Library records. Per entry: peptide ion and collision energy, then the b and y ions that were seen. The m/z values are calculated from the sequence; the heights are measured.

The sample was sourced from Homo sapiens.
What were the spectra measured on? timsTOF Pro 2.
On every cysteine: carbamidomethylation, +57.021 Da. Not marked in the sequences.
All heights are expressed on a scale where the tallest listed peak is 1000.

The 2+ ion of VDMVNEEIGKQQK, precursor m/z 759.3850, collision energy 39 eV
346.143,"1000" b3
445.212,"515" b4
531.325,"119" y4
588.346,"802" y5
688.297,"535" b6
701.430,"376" y6
817.340,"733" b7
830.473,"812" y7
959.516,"752" y8
987.445,"356" b9
1073.559,"346" y9
1172.627,"446" y10
1243.599,"604" b11
1303.667,"564" y11

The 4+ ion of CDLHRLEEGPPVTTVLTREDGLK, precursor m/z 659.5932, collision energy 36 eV
276.065,"420" b2
317.218,"170" y3
341.658,"394" b5^2+
389.149,"787" b3
432.245,"426" y4
462.721,"1000" b7^2+
515.798,"654" y9^2+
526.208,"309" b4
527.243,"537" b8^2+
555.753,"627" b9^2+
561.288,"223" y5
566.322,"505" y10^2+
604.280,"697" b10^2+
616.846,"489" y11^2+
652.806,"330" b11^2+
666.380,"702" y12^2+
682.309,"245" b5
702.340,"250" b12^2+
714.906,"915" y13^2+
752.864,"330" b13^2+
791.944,"559" y15^2+
795.393,"271" b6
803.388,"234" b14^2+
818.437,"277" y7
856.465,"292" y16^2+
920.986,"255" y17^2+
924.436,"165" b7
931.521,"309" y8
977.528,"378" y18^2+
1053.478,"277" b8
1102.560,"229" b19^2+
1110.500,"351" b9
1131.637,"101" y10
1188.584,"335" b21^2+
1232.684,"303" y11
1331.753,"319" y12

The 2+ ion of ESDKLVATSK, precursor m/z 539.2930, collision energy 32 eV
335.193,"1000" y3
406.230,"424" y4
505.298,"506" y5
573.288,"882" b5
618.382,"988" y6
672.356,"400" b6
743.393,"753" b7
746.477,"424" y7
844.441,"929" b8
861.504,"106" y8
931.473,"224" b9
948.536,"459" y9

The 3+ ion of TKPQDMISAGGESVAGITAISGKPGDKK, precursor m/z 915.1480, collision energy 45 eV
543.766,"296" b11^2+
544.309,"459" y5
570.288,"384" b5
636.370,"490" y13^2+
651.803,"1000" b13^2+
671.888,"283" y14^2+
701.329,"308" b6
721.422,"849" y15^2+
729.425,"321" y7
736.856,"245" b15^2+
765.367,"396" b16^2+
814.413,"283" b7
816.457,"868" y8
857.970,"421" y18^2+
872.433,"560" b18^2+
922.000,"346" y20^2+
929.541,"333" y9
965.516,"459" y21^2+
972.482,"698" b9
1000.579,"352" y10
1022.058,"277" y22^2+
1029.503,"182" b10
1086.525,"176" b11
1087.578,"277" y23^2+
1101.626,"421" y11
1145.091,"352" y24^2+
1209.121,"585" y25^2+
1214.710,"63" y12
1235.118,"755" b26^2+
1257.647,"396" y26^2+
1271.732,"358" y13
1302.599,"208" b13
1342.769,"132" y14
1401.668,"736" b14
1472.705,"132" b15

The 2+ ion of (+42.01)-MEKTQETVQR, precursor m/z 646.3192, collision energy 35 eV
303.101,"580" b2
503.294,"388" y4
532.244,"478" b4
632.336,"331" y5
660.302,"542" b5
760.395,"318" y6
789.345,"873" b6
861.442,"1000" y7
890.392,"306" b7
989.461,"325" b8
989.537,"688" y8
1118.580,"605" y9

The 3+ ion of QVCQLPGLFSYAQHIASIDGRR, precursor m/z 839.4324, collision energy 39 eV
388.165,"797" b3
388.242,"377" y3
512.786,"543" y9^2+
516.224,"898" b4
576.815,"645" y10^2+
629.308,"928" b5
703.385,"65" y6
810.916,"304" y14^2+
895.968,"398" y16^2+
896.466,"645" b8
944.495,"1000" y17^2+
1001.037,"130" y18^2+
1065.066,"594" y19^2+
1145.082,"435" y20^2+
1194.616,"420" y21^2+

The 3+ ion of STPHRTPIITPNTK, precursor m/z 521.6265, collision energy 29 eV
459.256,"849" y4
570.840,"646" y10^2+
639.370,"1000" y11^2+
673.388,"849" y6
680.347,"465" b6
687.896,"677" y12^2+
890.484,"515" b8
1104.616,"485" b10

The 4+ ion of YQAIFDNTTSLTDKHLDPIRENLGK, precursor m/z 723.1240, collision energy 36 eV
292.129,"411" b2
363.166,"514" b3
463.775,"660" y8^2+
476.250,"389" b4
646.359,"368" y11^2+
710.407,"438" y12^2+
767.920,"384" y13^2+
818.444,"438" y14^2+
852.389,"308" b7
868.418,"622" b15^2+
918.502,"589" y16^2+
926.542,"54" y8
969.026,"297" y17^2+
982.473,"422" b17^2+
1019.550,"1000" y18^2+
1031.000,"216" b18^2+
1041.569,"335" y9
1054.484,"232" b9
1076.572,"411" y19^2+
1134.085,"470" y20^2+
1207.619,"308" y21^2+
1291.712,"265" y11

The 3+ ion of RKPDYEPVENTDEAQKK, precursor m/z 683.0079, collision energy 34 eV
395.198,"553" b6^2+
410.214,"764" y7^2+
443.725,"689" b7^2+
467.235,"1000" y8^2+
474.303,"311" y4
493.259,"522" b8^2+
497.283,"447" b4
531.757,"546" y9^2+
557.780,"721" b9^2+
603.346,"541" y5
614.801,"466" b10^2+
629.817,"397" y11^2+
660.346,"348" b5
718.373,"522" y6
722.839,"516" b12^2+
789.389,"950" b6
819.421,"311" y7
933.464,"410" y8
985.510,"236" b8
1062.506,"342" y9
1114.553,"118" b9
1161.575,"410" y10
1329.643,"410" b11

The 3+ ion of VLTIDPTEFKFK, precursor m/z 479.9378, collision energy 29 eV
422.276,"308" y3
448.747,"753" y7^2+
506.261,"568" y8^2+
542.318,"541" b5
562.803,"849" y9^2+
569.345,"288" y4
613.327,"459" y10^2+
698.387,"575" y5
799.435,"788" y6
896.488,"1000" y7
1011.515,"726" y8
1124.599,"411" y9
1225.646,"274" y10

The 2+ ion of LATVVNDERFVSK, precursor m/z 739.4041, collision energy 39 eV
286.176,"541" b3
385.245,"725" b4
484.313,"1000" b5
713.383,"796" b7
765.425,"684" y6
994.495,"806" y8
1093.564,"745" y9
1145.595,"521" b10
1192.632,"541" y10
1244.663,"224" b11
1293.680,"245" y11